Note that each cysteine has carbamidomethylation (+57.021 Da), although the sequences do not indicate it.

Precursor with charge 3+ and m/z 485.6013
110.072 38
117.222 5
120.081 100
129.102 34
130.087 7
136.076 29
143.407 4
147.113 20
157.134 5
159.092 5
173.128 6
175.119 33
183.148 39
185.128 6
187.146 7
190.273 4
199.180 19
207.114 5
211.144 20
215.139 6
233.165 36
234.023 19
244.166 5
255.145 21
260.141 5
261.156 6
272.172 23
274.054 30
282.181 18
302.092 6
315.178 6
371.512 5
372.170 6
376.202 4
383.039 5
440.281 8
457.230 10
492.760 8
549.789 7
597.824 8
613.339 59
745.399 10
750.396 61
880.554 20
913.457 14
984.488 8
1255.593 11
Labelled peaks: {"175.12": "y1", "272.17": "y2", "613.34": "y6", "750.40": "y7", "913.46": "y8", "457.23": "y8^2", "984.49": "y9", "492.76": "y9^2", "597.82": "y11^2", "261.16": "b2", "255.15": "y2-NH3", "233.17": "a2", "157.13": "int(IA-CO)", "183.15": "int(PI-CO)", "185.13": "int(IA)", "211.14": "int(PI)", "282.18": "int(PIA)", "110.07": "imm(H)", "120.08": "imm(F)", "136.08": "imm(Y)"}
Best hit: LFPIAYHGAVNPR
Confidence: high, 99%
Other contenders: none found
Theoretical neutral mass: 1453.7830 Da | Explained intensity: 67% | Bonds covered: 7 of 12 | Residues whose order the peaks leave open: L1-F2, P3-I4, G8-N11

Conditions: Taxonomy: Apis mellifera. The proteins were cleaved with trypsin. The instrument used was Q Exactive.